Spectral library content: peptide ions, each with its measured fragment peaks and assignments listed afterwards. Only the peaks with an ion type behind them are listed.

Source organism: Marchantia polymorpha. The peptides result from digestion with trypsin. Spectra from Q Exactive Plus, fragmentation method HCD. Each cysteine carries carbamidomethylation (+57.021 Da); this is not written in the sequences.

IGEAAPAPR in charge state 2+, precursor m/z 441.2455
Mz 102.055 Int 114 (imm E)
Mz 143.082 Int 35 (int(AA))
Mz 143.118 Int 88 (a_2)
Mz 159.077 Int 46 (int(GE-CO))
Mz 169.096 Int 30 (int(AP))
Mz 171.112 Int 358 (b_2)
Mz 173.091 Int 26 (int(EA-CO))
Mz 175.119 Int 99 (y_1)
Mz 187.071 Int 117 (int(GE))
Mz 201.087 Int 79 (int(EA))
Mz 220.634 Int 190 (y_4²⁺)
Mz 255.145 Int 132 (y_2-NH3)
Mz 258.108 Int 282 (int(GEA))
Mz 272.169 Int 101 (y_2)
Mz 300.155 Int 153 (b_3)
Mz 329.145 Int 171 (int(GEAA))
Mz 343.207 Int 54 (y_3)
Mz 371.192 Int 68 (b_4)
Mz 423.236 Int 50 (y_4-NH3)
Mz 432.235 Int 24 (precursor-H2O²⁺)
Mz 511.298 Int 360 (y_5)
Mz 582.335 Int 519 (y_6)
Mz 711.377 Int 239 (y_7)
Mz 750.392 Int 45 (y_8-H2O)
Mz 768.399 Int 999 (y_8)
Probability correct: 0.99

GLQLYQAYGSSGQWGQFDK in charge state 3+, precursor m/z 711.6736
Mz 101.071 Int 534 (imm Q)
Mz 120.081 Int 519 (imm F)
Mz 129.102 Int 381 (y_1-H2O)
Mz 130.086 Int 121 (y_1-NH3)
Mz 136.075 Int 999 (imm Y)
Mz 143.118 Int 505 (a_2)
Mz 145.060 Int 93 (int(GS))
Mz 147.112 Int 312 (y_1)
Mz 159.092 Int 384 (imm W)
Mz 171.113 Int 328 (b_2)
Mz 186.087 Int 143 (int(GQ))
Mz 200.102 Int 76 (int(QA))
Mz 207.112 Int 124 (int(AY-CO))
Mz 235.108 Int 111 (int(AY))
Mz 242.150 Int 149 (int(LQ))
Mz 262.139 Int 207 (y_2)
Mz 292.129 Int 242 (int(YQ))
Mz 299.171 Int 554 (b_3)
Mz 363.166 Int 152 (int(YQA))
Mz 372.165 Int 76 (int(GQW))
Mz 382.172 Int 82 (y_6-NH3²⁺)
Mz 405.211 Int 133 (int(QLY))
Mz 409.207 Int 260 (y_3)
Mz 412.257 Int 117 (b_4)
Mz 537.265 Int 77 (y_4)
Mz 575.324 Int 110 (b_5)
Mz 594.286 Int 605 (y_5)
Mz 774.415 Int 116 (b_7)
Mz 780.367 Int 523 (y_6)
Mz 891.400 Int 101 (y_7-NH3)
Mz 965.446 Int 285 (y_8)
Mz 1052.484 Int 199 (y_9)
Mz 1139.497 Int 92 (y_10)
Mz 1196.533 Int 370 (y_11)
Mz 1359.590 Int 142 (y_12)
Probability correct: 0.99

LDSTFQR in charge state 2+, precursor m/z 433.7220
Mz 101.071 Int 84 (imm Q)
Mz 112.087 Int 77 (imm R-NH3)
Mz 120.081 Int 500 (imm F)
Mz 158.092 Int 129 (y_1-NH3)
Mz 175.119 Int 890 (y_1)
Mz 201.123 Int 431 (a_2)
Mz 229.118 Int 408 (b_2)
Mz 286.151 Int 79 (y_2-NH3)
Mz 303.177 Int 85 (y_2)
Mz 450.246 Int 247 (y_3)
Mz 551.292 Int 176 (y_4)
Mz 638.324 Int 999 (y_5)
Mz 735.337 Int 185 (y_6-H2O)
Mz 753.351 Int 681 (y_6)
Probability correct: 0.99

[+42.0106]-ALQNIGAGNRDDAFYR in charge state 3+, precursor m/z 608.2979
Mz 101.071 Int 81 (imm Q)
Mz 114.054 Int 23 (b_1)
Mz 120.081 Int 56 (imm F)
Mz 136.075 Int 78 (imm Y)
Mz 158.091 Int 19 (y_1-NH3)
Mz 175.119 Int 161 (y_1)
Mz 200.139 Int 66 (int(NI-CO))
Mz 227.139 Int 206 (b_2)
Mz 228.134 Int 30 (int(NI))
Mz 242.149 Int 229 (int(LQ))
Mz 243.109 Int 111 (int(QN))
Mz 321.154 Int 48 (y_2-NH3)
Mz 338.181 Int 21 (y_2)
Mz 355.197 Int 55 (b_3)
Mz 356.193 Int 115 (int(LQN))
Mz 469.238 Int 83 (b_4)
Mz 556.287 Int 215 (y_4)
Mz 557.254 Int 132 (y_9²⁺)
Mz 582.324 Int 31 (b_5)
Mz 592.772 Int 109 (y_10²⁺)
Mz 612.774 Int 52 (y_11-NH3²⁺)
Mz 621.285 Int 999 (y_11²⁺)
Mz 671.310 Int 62 (y_5)
Mz 677.827 Int 311 (y_12²⁺)
Mz 726.335 Int 138 (y_13-NH3²⁺)
Mz 734.848 Int 956 (y_13²⁺)
Mz 786.339 Int 34 (y_6)
Mz 789.874 Int 51 (y_14-H2O²⁺)
Mz 790.364 Int 360 (y_14-NH3²⁺)
Mz 798.876 Int 444 (y_14²⁺)
Mz 846.909 Int 19 (y_15-NH3²⁺)
Mz 855.419 Int 54 (y_15²⁺)
Mz 1224.539 Int 28 (y_11-NH3)
Probability correct: 0.99

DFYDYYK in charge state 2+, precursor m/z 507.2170
Mz 120.081 Int 228 (imm F)
Mz 129.102 Int 100 (y_1-H2O)
Mz 130.086 Int 53 (y_1-NH3)
Mz 136.075 Int 358 (imm Y)
Mz 147.113 Int 118 (y_1)
Mz 235.107 Int 999 (a_2)
Mz 245.092 Int 24 (b_2-H2O)
Mz 251.103 Int 31 (int(YD-CO))
Mz 263.102 Int 79 (b_2)
Mz 279.097 Int 105 (int(YD))
Mz 292.165 Int 25 (y_2-H2O)
Mz 299.140 Int 38 (int(YY-CO))
Mz 310.176 Int 192 (y_2)
Mz 327.133 Int 16 (int(YY))
Mz 426.165 Int 17 (b_3)
Mz 442.160 Int 144 (int(YDY))
Mz 473.239 Int 149 (y_3)
Mz 588.265 Int 174 (y_4)
Mz 733.316 Int 14 (y_5-H2O)
Mz 751.328 Int 430 (y_5)
Probability correct: 0.99

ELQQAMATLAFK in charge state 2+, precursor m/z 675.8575
Mz 101.071 Int 629 (imm Q)
Mz 102.055 Int 173 (a_1)
Mz 120.081 Int 398 (imm F)
Mz 129.102 Int 303 (y_1-H2O)
Mz 130.086 Int 222 (y_1-NH3)
Mz 147.112 Int 437 (y_1)
Mz 215.138 Int 999 (a_2)
Mz 225.123 Int 350 (b_2-H2O)
Mz 242.149 Int 239 (int(LQ))
Mz 243.133 Int 365 (b_2)
Mz 257.123 Int 222 (int(QQ))
Mz 294.180 Int 354 (y_2)
Mz 353.181 Int 621 (b_3-H2O)
Mz 365.218 Int 298 (y_3)
Mz 370.204 Int 130 (int(LQQ))
Mz 371.190 Int 173 (b_3)
Mz 478.306 Int 164 (y_4)
Mz 481.238 Int 205 (b_4-H2O)
Mz 499.245 Int 78 (b_4)
Mz 545.787 Int 669 (y_10-H2O²⁺)
Mz 552.277 Int 254 (b_5-H2O)
Mz 579.350 Int 321 (y_5)
Mz 650.385 Int 538 (y_6)
Mz 781.428 Int 756 (y_7)
Mz 852.463 Int 887 (y_8)
Mz 963.500 Int 261 (y_9-NH3)
Mz 980.520 Int 544 (y_9)
Mz 1091.551 Int 135 (y_10-NH3)
Mz 1108.574 Int 236 (y_10)
Probability correct: 0.99